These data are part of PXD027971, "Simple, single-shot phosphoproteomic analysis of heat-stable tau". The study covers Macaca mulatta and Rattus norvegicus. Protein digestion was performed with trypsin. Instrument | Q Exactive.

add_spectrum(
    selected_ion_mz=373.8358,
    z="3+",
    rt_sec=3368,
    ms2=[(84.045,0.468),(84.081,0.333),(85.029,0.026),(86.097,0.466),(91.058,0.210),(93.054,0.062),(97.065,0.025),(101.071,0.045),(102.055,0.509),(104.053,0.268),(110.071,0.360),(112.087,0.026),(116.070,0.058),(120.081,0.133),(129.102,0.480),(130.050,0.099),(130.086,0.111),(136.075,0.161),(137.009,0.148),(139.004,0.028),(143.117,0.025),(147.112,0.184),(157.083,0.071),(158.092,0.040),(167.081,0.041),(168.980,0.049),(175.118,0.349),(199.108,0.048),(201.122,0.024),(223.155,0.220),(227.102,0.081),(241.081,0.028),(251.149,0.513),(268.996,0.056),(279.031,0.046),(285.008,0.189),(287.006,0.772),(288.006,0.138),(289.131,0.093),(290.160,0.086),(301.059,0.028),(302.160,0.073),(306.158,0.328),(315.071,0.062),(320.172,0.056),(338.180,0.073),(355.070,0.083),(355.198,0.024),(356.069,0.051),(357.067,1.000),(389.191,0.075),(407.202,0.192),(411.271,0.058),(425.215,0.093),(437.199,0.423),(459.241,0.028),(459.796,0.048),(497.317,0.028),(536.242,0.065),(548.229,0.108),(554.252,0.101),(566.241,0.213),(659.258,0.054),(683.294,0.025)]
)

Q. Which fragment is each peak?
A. 84.045: imm. E-H2O, 86.097: imm. L/I, 102.055: imm. E, 104.053: imm. M, 110.071: imm. H, 112.087: imm. R-NH3, 158.092: y1-NH3, 175.118: y1, 223.155: a2, 251.149: b2, 289.131: y2-NH3, 306.158: y2, 320.172: b3-H2O, 338.180: b3, 407.202: b4-H2O, 425.215: b4, 437.199: y3, 536.242: b5-H2O, 548.229: y4-H2O, 554.252: b5, 566.241: y4, 683.294: b6

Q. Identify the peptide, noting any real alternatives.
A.
* HLSSEEMMR (near certain)

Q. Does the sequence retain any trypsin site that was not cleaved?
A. No site was missed.

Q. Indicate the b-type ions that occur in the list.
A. b2, b3, b4, b5 and b6.